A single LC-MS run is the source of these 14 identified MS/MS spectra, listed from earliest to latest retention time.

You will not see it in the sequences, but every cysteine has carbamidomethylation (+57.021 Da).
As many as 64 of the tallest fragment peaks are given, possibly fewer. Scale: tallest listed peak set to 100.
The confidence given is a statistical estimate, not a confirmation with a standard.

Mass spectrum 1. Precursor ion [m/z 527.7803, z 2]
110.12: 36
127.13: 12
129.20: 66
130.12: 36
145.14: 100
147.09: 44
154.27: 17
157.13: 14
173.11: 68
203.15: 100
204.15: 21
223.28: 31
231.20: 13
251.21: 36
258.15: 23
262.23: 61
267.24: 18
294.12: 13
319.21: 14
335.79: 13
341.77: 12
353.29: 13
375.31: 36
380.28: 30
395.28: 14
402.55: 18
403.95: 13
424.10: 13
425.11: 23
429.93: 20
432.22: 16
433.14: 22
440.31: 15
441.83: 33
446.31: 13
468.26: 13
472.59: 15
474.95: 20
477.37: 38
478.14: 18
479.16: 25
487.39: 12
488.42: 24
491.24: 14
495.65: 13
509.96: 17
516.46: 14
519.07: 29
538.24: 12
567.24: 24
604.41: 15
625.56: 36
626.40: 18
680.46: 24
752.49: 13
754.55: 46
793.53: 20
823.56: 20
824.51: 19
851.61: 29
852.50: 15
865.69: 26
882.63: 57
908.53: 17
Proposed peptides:
* TAQEHLIDK | 99%
Residues the ladder does not order: none
Annotation:
110.12 → immonium H
129.20 → y(1)-H2O
145.14 → a(2)
147.09 → y(1)
173.11 → b(2)
262.23 → y(2)
375.31 → y(3)
441.83 → y(7)++
477.37 → y(8)++
488.42 → y(4)
519.07 → p-H2O++
567.24 → b(5)
625.56 → y(5)
626.40 → y(5) isotope
680.46 → b(6)
754.55 → y(6)
793.53 → b(7)
882.63 → y(7)
908.53 → b(8)

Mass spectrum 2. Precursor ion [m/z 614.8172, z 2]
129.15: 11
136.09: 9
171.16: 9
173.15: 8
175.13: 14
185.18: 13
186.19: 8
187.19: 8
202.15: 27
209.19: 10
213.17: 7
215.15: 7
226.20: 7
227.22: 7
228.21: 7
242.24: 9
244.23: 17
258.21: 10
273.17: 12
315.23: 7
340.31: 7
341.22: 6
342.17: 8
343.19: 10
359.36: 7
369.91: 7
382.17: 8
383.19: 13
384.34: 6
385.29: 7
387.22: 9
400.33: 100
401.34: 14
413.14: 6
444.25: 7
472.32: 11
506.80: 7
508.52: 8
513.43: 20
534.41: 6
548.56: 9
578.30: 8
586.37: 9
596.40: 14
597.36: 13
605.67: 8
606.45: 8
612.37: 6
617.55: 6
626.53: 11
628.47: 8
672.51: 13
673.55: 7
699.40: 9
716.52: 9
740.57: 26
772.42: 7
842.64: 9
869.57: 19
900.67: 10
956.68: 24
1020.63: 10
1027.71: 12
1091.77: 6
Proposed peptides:
* SNASENLIPQR | 99%
Residues the ladder does not order: S1-N2, P9-Q10
Annotation:
175.13 → y(1)
185.18 → b(2)-NH3
202.15 → b(2)
273.17 → b(3)
342.17 → b(4)-H2O
343.19 → b(4)-NH3
400.33 → y(3)
401.34 → y(3) isotope
472.32 → b(5)-NH3
513.43 → y(4)
586.37 → b(6)-NH3
626.53 → y(5)
699.40 → b(7)-NH3
716.52 → b(7)
740.57 → y(6)
869.57 → y(7)
956.68 → y(8)
1027.71 → y(9)

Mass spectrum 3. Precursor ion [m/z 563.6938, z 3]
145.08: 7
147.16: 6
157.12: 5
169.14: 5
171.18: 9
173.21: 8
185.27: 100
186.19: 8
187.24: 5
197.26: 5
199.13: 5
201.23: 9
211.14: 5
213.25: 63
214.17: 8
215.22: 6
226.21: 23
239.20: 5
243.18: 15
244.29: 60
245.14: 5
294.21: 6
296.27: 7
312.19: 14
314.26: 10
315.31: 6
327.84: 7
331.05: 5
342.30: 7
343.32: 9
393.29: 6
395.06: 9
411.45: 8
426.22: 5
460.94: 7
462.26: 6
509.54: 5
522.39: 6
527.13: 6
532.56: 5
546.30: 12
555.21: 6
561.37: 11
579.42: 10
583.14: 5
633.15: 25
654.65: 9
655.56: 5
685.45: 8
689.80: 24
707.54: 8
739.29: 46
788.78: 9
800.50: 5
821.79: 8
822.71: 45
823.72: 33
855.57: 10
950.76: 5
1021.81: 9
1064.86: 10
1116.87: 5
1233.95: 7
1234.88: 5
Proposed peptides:
* LVVLTVNKPAPLTVPK | 99%
Residues the ladder does not order: T5-V6, P9-A10, P11-T13
Annotation:
147.16 → y(1)
185.27 → a(2)
213.25 → b(2)
226.21 → y(2)-H2O
244.29 → y(2)
312.19 → b(3)
327.84 → y(6)++
343.32 → y(3)
633.15 → y(12)++
654.65 → y(6)
689.80 → y(13)++
707.54 → y(7)-H2O
739.29 → y(14)++
788.78 → y(15)++
822.71 → y(8)
950.76 → y(9)
1064.86 → y(10)

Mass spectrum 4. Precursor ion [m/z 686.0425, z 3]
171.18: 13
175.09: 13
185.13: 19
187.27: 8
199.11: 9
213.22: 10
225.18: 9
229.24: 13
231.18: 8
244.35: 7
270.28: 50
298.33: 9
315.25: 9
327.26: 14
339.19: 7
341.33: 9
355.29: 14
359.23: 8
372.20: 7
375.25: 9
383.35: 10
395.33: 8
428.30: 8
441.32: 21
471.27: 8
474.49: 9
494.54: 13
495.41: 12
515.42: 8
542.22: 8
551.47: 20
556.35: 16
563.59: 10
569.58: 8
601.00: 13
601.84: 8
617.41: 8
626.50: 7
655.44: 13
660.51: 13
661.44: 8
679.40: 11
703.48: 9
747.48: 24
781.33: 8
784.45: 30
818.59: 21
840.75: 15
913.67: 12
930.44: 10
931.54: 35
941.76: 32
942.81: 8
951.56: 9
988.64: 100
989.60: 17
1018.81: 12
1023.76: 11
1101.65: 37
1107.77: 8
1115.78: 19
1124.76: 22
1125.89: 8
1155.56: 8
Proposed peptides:
* RGELIGTLTPSLASGTNVNR | 99%
Residues the ladder does not order: R1-I5, T7-L8, G15-N19
Annotation:
175.09 → y(1)
315.25 → a(3)
551.47 → b(5)-H2O
563.59 → b(11)++
569.58 → b(5)
626.50 → b(6)
655.44 → b(13)++
660.51 → y(6)
747.48 → y(7)
818.59 → y(8)
840.75 → b(8)
931.54 → y(9)
941.76 → b(9) or b(19)++
1018.81 → y(10)
1107.77 → b(11)-H2O
1115.78 → y(11)

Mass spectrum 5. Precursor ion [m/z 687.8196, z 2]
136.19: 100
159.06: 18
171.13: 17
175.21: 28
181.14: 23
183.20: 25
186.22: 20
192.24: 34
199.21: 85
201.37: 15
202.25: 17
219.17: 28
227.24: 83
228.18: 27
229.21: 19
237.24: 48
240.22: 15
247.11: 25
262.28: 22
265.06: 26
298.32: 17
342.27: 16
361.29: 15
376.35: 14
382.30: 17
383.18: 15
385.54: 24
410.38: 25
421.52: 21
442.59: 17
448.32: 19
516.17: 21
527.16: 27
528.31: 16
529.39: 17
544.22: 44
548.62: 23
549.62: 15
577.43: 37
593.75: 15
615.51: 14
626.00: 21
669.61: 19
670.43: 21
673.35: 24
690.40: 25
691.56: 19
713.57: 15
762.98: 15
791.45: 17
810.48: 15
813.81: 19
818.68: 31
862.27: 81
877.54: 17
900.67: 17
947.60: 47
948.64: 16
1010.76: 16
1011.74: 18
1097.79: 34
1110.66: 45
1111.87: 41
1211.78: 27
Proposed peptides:
* YTYEQLESWR | 99%
Residues the ladder does not order: none
Annotation:
159.06 → immonium W
175.21 → y(1)
237.24 → a(2)
247.11 → b(2)-H2O
265.06 → b(2)
361.29 → y(2)
410.38 → b(3)-H2O
448.32 → y(3)
529.39 → a(4)
577.43 → y(4)
673.35 → y(5)-NH3
690.40 → y(5)
818.68 → y(6)
947.60 → y(7)
948.64 → y(7) isotope
1110.66 → y(8)
1211.78 → y(9)

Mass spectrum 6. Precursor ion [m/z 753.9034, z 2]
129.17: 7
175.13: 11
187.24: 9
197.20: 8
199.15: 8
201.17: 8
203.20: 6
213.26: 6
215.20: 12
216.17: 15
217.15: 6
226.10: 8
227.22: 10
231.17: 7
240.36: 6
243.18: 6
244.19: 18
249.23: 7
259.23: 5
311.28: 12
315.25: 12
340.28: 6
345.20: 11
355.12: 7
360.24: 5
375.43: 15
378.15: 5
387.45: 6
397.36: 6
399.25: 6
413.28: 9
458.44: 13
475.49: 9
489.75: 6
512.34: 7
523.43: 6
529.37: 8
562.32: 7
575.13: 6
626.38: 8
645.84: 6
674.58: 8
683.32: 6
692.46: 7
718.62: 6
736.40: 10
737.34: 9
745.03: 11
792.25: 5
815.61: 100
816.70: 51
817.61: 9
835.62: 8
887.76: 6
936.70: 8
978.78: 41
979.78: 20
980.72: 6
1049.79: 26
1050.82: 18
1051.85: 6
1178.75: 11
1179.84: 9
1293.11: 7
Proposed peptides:
* LTNEAYPMLVVTR | 99%
Residues the ladder does not order: L1-T2, M8-V10, V11-T12
Annotation:
175.13 → y(1)
187.24 → a(2)
197.20 → b(2)-H2O
215.20 → b(2)
259.23 → y(2)-NH3
311.28 → b(3)-H2O
375.43 → y(3)
458.44 → b(4)
512.34 → b(5)-NH3
529.37 → b(5)
674.58 → b(6)-H2O
692.46 → b(6)
718.62 → y(6)
745.03 → p-H2O++
815.61 → y(7)
816.70 → y(7) isotope
978.78 → y(8)
979.78 → y(8) isotope
1049.79 → y(9)
1050.82 → y(9) isotope
1178.75 → y(10)
1179.84 → y(10) isotope

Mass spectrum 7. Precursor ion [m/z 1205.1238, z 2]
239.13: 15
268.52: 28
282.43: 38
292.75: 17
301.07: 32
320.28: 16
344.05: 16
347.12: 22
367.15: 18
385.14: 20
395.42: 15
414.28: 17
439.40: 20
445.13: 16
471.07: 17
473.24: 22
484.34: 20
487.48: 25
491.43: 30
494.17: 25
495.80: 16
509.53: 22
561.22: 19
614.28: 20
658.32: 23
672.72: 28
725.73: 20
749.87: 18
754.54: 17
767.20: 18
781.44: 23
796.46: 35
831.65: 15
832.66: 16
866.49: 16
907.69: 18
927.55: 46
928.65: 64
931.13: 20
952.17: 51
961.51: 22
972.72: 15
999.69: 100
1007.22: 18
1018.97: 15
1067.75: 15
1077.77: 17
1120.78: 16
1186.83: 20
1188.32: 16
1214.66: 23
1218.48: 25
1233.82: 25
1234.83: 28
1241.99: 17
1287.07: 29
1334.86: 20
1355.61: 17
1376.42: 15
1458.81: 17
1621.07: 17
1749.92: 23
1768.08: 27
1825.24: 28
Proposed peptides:
* VTVIATGFGDNTYAAPLGGVVSSGR | 90%
Residues the ladder does not order: V1-A5, T6-G7, G9-D10, Y13-A14, L17-R25
Annotation:
282.43 → b(3)-H2O
395.42 → b(4)-H2O
484.34 → b(5)
487.48 → y(5)-H2O
831.65 → y(9)
928.65 → y(10)
961.51 → b(10)
999.69 → y(11)
1233.82 → y(13)
1334.86 → y(14)
1621.07 → y(17)
1768.08 → y(18)

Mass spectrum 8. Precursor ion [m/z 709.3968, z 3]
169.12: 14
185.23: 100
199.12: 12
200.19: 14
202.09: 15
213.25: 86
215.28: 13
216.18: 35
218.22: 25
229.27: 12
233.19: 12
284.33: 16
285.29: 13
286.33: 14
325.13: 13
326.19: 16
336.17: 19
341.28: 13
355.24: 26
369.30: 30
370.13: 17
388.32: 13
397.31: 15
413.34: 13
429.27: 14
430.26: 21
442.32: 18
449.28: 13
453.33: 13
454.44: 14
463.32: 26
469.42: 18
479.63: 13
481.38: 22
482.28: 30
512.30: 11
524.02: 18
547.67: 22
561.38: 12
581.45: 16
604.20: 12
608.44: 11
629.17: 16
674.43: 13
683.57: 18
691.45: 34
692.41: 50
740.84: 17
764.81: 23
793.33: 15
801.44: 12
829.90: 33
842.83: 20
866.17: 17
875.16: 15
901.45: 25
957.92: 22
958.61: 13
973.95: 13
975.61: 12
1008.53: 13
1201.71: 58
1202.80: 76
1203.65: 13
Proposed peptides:
* LVLAALESKPEWVETELAK | 99%
Residues the ladder does not order: L1-V2, E7-K9, W12-E14, T15-L17, A18-K19
Annotation:
185.23 → a(2)
200.19 → y(2)-H2O
213.25 → b(2)
218.22 → y(2)
326.19 → b(3)
397.31 → b(4)
442.32 → y(4)-H2O
454.44 → b(9)-H2O++
463.32 → b(9)++
512.30 → b(10)++
561.38 → y(5)
581.45 → b(6)
692.41 → b(7)-H2O
829.90 → y(14)++
901.45 → y(16)++
957.92 → y(17)++
958.61 → y(8)-NH3
975.61 → y(8)
1201.71 → y(10)

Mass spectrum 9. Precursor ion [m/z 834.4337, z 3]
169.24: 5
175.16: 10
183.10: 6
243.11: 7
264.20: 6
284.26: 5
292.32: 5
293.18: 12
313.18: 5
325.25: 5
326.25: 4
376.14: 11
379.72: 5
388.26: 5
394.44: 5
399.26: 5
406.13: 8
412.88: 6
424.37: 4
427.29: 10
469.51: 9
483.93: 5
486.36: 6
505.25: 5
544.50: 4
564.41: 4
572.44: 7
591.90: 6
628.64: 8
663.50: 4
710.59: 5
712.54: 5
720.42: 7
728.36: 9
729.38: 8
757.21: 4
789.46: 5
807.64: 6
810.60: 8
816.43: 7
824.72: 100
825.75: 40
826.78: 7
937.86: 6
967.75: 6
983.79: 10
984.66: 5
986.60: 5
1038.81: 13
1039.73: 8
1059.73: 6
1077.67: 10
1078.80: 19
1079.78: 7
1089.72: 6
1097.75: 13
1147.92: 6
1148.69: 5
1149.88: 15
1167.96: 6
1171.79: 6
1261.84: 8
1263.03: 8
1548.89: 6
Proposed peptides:
* LDEQGNAVGTGEYETLPVQLVLR | 90%
Residues the ladder does not order: L1-Q4, G5-A7, V8-E12, P17-V18, Q19-L22
Annotation:
175.16 → y(1)
412.88 → y(7)++
469.51 → y(8)++
486.36 → b(4)
628.64 → y(5)
728.36 → b(7)
807.64 → y(7)-NH3
810.60 → b(8)-NH3
824.72 → y(7)
825.75 → y(7) isotope
1038.81 → y(9)
1039.73 → y(9) isotope
1149.88 → y(10)-H2O
1167.96 → y(10)
1171.79 → b(12)

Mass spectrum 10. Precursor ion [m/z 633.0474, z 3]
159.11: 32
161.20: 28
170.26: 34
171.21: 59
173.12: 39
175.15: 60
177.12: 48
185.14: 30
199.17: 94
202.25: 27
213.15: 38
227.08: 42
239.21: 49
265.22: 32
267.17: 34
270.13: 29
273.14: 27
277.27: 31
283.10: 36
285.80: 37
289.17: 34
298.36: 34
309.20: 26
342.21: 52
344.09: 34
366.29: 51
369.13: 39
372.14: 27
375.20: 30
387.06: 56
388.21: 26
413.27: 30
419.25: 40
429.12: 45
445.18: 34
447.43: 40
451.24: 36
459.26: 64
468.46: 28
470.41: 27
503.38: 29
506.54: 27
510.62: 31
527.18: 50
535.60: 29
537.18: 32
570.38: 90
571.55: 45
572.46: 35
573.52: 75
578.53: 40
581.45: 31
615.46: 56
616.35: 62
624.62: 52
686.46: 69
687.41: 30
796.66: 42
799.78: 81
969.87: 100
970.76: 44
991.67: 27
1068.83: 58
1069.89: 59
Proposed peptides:
* LLDPAPPGNLLLLPQVAR | 90%
Residues the ladder does not order: L1-D3, P4-L11, P14-A17
Annotation:
175.15 → y(1)
199.17 → a(2)
342.21 → b(3)
570.38 → y(5)
571.55 → y(5) isotope
796.66 → y(7)

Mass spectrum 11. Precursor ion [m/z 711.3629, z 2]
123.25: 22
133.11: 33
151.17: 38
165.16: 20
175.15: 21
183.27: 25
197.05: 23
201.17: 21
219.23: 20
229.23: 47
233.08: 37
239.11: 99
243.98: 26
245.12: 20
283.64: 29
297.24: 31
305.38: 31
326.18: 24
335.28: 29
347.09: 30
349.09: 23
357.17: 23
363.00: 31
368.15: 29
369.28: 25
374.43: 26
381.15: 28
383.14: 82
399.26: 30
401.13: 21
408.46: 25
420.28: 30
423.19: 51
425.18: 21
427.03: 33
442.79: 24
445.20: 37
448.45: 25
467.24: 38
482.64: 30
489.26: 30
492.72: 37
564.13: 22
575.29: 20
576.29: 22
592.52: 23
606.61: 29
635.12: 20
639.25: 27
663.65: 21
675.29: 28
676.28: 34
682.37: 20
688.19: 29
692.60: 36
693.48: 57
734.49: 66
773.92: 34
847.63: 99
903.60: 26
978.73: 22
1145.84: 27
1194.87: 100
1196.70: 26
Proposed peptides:
* NLDTMLAAFAQAR | 99%
Residues the ladder does not order: N1-L2, D3-T4, Q11-A12
Annotation:
175.15 → y(1)
326.18 → b(3)-NH3
374.43 → y(3)
445.20 → y(4)
575.29 → b(5)
592.52 → y(5)
663.65 → y(6)
734.49 → y(7)
847.63 → y(8)
978.73 → y(9)
1194.87 → y(11)

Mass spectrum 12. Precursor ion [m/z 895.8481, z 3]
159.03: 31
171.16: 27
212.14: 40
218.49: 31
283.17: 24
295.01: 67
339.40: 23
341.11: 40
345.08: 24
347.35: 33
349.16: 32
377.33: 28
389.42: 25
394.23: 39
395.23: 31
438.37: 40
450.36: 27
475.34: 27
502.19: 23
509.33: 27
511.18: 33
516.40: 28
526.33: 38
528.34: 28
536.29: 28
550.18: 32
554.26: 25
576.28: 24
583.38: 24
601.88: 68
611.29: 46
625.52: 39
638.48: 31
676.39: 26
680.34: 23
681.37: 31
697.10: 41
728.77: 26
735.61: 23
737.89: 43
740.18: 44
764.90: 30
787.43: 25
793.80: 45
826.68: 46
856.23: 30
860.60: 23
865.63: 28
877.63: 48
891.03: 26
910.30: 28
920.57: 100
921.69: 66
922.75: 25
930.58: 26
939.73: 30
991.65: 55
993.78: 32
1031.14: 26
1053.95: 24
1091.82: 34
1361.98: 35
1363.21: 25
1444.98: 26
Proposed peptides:
* LVSAGTVAVNVAEIPNPNISAPLVALR | 90%
Residues the ladder does not order: L1-E13, P15-N18, S20-R27
Annotation:
554.26 → y(5)-NH3
681.37 → y(13)++
737.89 → y(14)++
826.68 → y(8)
930.58 → b(19)++
939.73 → y(9)
1361.98 → y(13)

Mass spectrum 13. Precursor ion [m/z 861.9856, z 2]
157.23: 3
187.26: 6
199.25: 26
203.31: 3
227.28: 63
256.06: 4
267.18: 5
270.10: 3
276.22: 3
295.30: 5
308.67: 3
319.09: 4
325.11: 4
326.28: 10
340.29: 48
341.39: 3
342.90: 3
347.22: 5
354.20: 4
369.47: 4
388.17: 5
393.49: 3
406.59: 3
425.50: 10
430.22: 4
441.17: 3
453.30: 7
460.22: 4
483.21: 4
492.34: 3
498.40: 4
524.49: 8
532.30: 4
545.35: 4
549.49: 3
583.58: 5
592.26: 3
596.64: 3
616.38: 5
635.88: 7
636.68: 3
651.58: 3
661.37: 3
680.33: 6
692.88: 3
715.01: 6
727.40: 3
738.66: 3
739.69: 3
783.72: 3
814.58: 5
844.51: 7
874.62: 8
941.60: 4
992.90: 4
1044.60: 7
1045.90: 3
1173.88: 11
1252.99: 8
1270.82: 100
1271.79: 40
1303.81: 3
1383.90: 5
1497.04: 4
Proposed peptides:
* ILLLPEGLEELEAGAR | 90%
Residues the ladder does not order: G7-L8, L11-R16
Annotation:
157.23 → y(1)-H2O
199.25 → a(2)
227.28 → b(2)
340.29 → b(3)
425.50 → a(4)
453.30 → b(4)
616.38 → y(6)
635.88 → y(12)++
651.58 → a(6)
727.40 → y(7)-H2O
874.62 → y(8)
1044.60 → y(10)
1173.88 → y(11)
1270.82 → y(12)
1271.79 → y(12) isotope
1383.90 → y(13)
1497.04 → y(14)

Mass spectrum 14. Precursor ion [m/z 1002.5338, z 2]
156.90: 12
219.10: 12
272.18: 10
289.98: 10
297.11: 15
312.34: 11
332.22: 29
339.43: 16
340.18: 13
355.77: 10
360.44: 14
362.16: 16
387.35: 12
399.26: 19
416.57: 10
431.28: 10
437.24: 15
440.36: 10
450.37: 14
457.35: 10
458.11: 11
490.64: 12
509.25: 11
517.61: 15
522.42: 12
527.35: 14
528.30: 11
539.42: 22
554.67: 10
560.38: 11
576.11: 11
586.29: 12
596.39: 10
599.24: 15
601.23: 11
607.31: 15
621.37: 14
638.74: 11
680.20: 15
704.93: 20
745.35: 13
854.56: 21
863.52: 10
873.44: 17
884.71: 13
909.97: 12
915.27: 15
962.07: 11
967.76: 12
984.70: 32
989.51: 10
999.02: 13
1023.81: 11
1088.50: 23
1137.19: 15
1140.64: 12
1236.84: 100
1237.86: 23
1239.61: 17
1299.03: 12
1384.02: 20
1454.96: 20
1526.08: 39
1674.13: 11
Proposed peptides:
* M[Oxidation]ALFAAFPGPAVLLTTPDR | 90%
Residues the ladder does not order: M1-A2, P8-T16, P17-R19
Annotation:
219.10 → b(2)
272.18 → y(2)-H2O
332.22 → b(3)
387.35 → y(3)
522.42 → a(5)
621.37 → b(6)
967.76 → y(9)-H2O
1236.84 → y(12)
1237.86 → y(12) isotope
1384.02 → y(13)
1454.96 → y(14)
1526.08 → y(15)

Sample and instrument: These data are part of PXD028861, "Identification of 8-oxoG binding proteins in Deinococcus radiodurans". organism=Deinococcus radiodurans R1 = ATCC 13939 = DSM 20539. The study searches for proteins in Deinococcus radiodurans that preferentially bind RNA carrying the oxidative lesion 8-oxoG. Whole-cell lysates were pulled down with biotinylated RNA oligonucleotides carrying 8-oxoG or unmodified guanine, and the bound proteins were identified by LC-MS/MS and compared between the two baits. Enzyme used for proteolysis: trypsin. Fragmentation: HCD. Low-resolution MS/MS; allow 0.5 m/z on fragment masses.